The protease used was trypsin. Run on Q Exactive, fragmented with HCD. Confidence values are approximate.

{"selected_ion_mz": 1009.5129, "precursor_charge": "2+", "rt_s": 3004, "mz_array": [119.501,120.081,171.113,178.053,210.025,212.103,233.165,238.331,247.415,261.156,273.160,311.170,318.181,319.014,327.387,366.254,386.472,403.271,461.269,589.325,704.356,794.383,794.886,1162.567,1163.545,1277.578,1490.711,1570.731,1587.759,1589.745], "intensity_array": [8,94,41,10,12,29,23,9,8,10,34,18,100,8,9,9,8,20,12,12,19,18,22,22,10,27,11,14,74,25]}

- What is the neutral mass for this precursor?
  The neutral mass is 2017.011 Da, from (m/z − 1.00728) × 2.

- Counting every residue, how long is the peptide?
  A total of 19 residues.

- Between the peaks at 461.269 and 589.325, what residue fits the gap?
  The observed gap, 128.056, agrees with the residue mass of glutamine (Q), 128.059.

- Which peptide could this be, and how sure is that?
  VAFIPNVDGTSNVDQSLNK
Confidence: very high

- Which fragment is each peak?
  immonium F 120.081, b2 171.113, int. PN 212.103, y2 261.156, int. PNV 311.170, b3 318.181, y4 461.269, y5 589.325, y6 704.356, y15++ 794.383, y15++ isotope 794.886, y11 1162.567, y12 1277.578, y14 1490.711, y15-NH3 1570.731, y15 1587.759

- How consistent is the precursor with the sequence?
  Using the theoretical m/z of 1009.5131, one obtains an error of -0.2 ppm.